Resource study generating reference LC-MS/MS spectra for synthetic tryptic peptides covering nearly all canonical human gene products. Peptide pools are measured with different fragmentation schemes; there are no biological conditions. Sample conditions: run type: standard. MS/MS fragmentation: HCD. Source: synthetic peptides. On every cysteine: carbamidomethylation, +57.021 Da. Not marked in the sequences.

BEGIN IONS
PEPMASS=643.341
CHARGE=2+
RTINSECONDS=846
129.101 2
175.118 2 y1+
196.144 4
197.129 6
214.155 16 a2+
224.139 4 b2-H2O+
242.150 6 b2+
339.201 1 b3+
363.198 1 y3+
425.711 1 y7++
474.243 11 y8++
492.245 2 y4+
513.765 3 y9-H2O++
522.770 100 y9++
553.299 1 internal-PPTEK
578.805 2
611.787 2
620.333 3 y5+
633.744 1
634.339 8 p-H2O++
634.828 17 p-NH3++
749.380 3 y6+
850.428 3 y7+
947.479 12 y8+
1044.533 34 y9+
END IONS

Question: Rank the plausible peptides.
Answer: QLPPTEKESTR
Estimated confidence: firm, 99%
Next best: none close